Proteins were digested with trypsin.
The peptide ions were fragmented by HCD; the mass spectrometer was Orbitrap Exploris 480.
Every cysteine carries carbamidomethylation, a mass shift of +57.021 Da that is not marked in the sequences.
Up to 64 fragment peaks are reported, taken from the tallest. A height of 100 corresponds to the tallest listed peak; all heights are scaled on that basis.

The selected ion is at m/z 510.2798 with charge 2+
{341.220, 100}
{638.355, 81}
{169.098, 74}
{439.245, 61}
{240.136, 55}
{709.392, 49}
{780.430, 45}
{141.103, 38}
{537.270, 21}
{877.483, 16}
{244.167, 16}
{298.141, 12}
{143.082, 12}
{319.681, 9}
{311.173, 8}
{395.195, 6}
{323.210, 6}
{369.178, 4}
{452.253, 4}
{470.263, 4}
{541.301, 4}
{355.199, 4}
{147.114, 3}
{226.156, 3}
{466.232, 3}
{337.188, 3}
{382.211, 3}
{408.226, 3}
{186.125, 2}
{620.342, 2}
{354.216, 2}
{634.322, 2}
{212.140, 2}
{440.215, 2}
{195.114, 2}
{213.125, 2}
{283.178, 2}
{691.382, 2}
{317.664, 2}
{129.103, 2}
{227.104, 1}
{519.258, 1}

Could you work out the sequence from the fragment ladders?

Precursor (2+) at m/z 510.2798: neutral mass 1018.545 Da.

y-ion ladder, read starting at the C-terminus, from H2O plus a proton (19.018):
y1 147.114: +128.096 = K
y2 244.167: +97.053 = P
y3 341.220: +97.053 = P
y4 470.263: +129.043 = E
y5 541.301: +71.038 = A
y6 638.355: +97.054 = P
y7 709.392: +71.037 = A
y8 780.430: +71.038 = A
y9 877.483: +97.053 = P
Interval from the last y ion to the full peptide (MH+): 142.07 = maybe A + A

Reading from the N-terminal end, the b series starts at a proton (1.007):
b2 143.082: +142.075 = maybe A + A
b3 240.136: +97.054 = P
b4 311.173: +71.037 = A
b5 382.211: +71.038 = A

Combined: [142.075]PAAPAEPPK. These steps give only the mass of each gap.

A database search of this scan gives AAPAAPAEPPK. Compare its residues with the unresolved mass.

- AA: calculated 142.074, observed 142.075
Calculated mass 1018.545 Da; observed 1018.545 Da.

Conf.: almost certain
Annotated peaks:
129.103,y1-H2O+
141.103,int. AP-CO
143.082,b2+
147.114,y1+
169.098,int. AP
195.114,int. PP
212.140,a3+
226.156,y2-H2O+
227.104,int. EP
240.136,b3+
244.167,y2+
283.178,a4+
298.141,int. PAE
311.173,b4+
319.681,y6++
323.210,y3-H2O+
337.188,int. PAAP
341.220,y3+
354.216,a5+
355.199,y7++
369.178,int. APAE
382.211,b5+
395.195,int. PAEP
408.226,int. PAAPA
439.245,y9++
452.253,y4-H2O+
470.263,y4+
537.270,int. PAAPAE
541.301,y5+
620.342,y6-H2O+
638.355,y6+
691.382,y7-H2O+
709.392,y7+
780.430,y8+
877.483,y9+